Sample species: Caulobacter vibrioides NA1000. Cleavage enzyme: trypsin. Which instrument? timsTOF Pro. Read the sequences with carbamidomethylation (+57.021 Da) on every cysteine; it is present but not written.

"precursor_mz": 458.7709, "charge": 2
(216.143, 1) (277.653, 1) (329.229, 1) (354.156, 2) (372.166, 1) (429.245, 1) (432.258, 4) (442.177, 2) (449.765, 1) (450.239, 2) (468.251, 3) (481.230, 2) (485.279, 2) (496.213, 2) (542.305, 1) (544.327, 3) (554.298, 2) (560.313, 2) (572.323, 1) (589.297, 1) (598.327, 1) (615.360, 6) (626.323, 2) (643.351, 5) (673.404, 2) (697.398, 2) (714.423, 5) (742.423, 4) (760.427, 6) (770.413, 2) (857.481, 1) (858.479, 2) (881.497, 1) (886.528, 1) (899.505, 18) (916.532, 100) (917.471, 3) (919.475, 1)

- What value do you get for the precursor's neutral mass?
  915.527 Da, found by subtracting 1.00728 from the m/z and multiplying the difference by 2.

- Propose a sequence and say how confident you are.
  1. RSIQSAVR, probability 0.99

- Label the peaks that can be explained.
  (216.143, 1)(a2) (277.653, 1)(b5-H2O^2) (329.229, 1)(a3) (354.156, 2)(unknown) (372.166, 1)(unknown) (429.245, 1)(unknown) (432.258, 4)(y4) (442.177, 2)(unknown) (449.765, 1)(precursor-H2O^2) (450.239, 2)(unknown) (468.251, 3)(b4-NH3) (481.230, 2)(unknown) (485.279, 2)(b4) (496.213, 2)(unknown) (542.305, 1)(y5-H2O) (544.327, 3)(unknown) (554.298, 2)(b5-H2O) (560.313, 2)(y5) (572.323, 1)(b5) (589.297, 1)(unknown) (598.327, 1)(unknown) (615.360, 6)(a6) (626.323, 2)(b6-NH3) (643.351, 5)(b6) (673.404, 2)(y6) (697.398, 2)(unknown) (714.423, 5)(a7) (742.423, 4)(b7) (760.427, 6)(y7) (770.413, 2)(unknown) (857.481, 1)(unknown) (858.479, 2)(unknown) (881.497, 1)(unknown) (886.528, 1)(unknown) (899.505, 18)(unknown) (916.532, 100)(precursor) (917.471, 3)(unknown) (919.475, 1)(unknown)

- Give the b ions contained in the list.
  b4, b5, b6 and b7.

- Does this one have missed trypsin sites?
  missed=1; after R1.